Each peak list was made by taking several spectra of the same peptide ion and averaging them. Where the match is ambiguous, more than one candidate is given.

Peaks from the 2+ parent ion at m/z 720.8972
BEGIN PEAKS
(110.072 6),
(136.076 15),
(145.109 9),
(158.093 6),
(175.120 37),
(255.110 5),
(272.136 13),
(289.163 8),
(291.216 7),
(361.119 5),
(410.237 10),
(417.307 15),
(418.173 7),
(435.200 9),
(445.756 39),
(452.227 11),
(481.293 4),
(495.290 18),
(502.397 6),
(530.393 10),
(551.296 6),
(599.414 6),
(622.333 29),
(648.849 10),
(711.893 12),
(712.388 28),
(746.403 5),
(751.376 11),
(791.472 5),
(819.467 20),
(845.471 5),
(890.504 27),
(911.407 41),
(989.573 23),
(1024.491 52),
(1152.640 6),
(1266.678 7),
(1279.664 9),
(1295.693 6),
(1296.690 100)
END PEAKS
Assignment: (itraq4)-K(itraq4)IC(cam)EAVYNR (0.99)
Modified residues: an iTRAQ 4-plex tag on the N-terminus, an iTRAQ 4-plex tag on K1 and carbamidomethylation on C3
Formula: C57[13C]6H105N17[15N]2O17S
Calculated mass: 1439.7799 Da
Matched intensity: 74%
Residues whose order the peaks leave open: none
Fragment ions: imm(Y) at 136.076 | tag ion at 145.109 | y(1)-NH3 at 158.093 | y(1) at 175.120 | y(2)-NH3 at 272.136 | y(2) at 289.163 | C(cam)EA internal at 361.119 | b(4)^2 at 410.237 | b(1) at 417.307 | y(3)-NH3 at 435.200 | b(5)^2 at 445.756 | y(3) at 452.227 | b(6)^2 at 495.290 | a(2) at 502.397 | b(2) at 530.393 | y(4) at 551.296 | y(5) at 622.333 | parent-H2O^2 at 711.893 | parent-NH3^2 at 712.388 | y(6) at 751.376 | a(4) at 791.472 | b(4) at 819.467 | b(5) at 890.504 | y(7) at 911.407 | b(6) at 989.573 | y(8) at 1024.491 | b(7) at 1152.640 | b(8) at 1266.678

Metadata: The biological source of the sample is Plasmodium falciparum. Fragmentation was done with HCD.